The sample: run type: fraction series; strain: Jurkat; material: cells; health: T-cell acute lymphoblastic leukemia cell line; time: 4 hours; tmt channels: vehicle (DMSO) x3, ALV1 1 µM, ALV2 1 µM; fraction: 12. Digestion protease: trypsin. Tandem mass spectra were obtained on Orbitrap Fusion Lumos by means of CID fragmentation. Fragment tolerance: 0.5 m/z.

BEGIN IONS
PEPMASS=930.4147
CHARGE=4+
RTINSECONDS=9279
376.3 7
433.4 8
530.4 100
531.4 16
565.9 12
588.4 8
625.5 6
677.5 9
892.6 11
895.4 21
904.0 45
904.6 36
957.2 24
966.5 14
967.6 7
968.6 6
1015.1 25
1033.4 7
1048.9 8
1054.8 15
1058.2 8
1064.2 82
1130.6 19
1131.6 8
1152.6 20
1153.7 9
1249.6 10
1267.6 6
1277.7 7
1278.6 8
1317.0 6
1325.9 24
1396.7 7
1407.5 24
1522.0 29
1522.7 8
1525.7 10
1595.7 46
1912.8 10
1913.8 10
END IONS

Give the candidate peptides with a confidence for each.
(+229.16)-MAGFDGSAWDEEEEEPPDHQYYNDFPGK(+229.16)
Confidence: confident
Close rivals: -

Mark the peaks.
mz,ion
530.4,y3
904.0,y13 2+
1522.0,b24 2+
1407.5,b22 2+
1325.9,b21 2+
957.2,b15 2+
895.4,b7
1152.6,b9
531.4,y3 13C
966.5,b8
892.6,b14 2+
1912.8,b15
1249.6,b10-H2O
1913.8,b15 13C
1525.7,b12
1153.7,b9 13C
677.5,y4
433.4,y2
1396.7,b11
1033.4,y15 2+
376.3,y1
967.6,b8 13C
1267.6,b10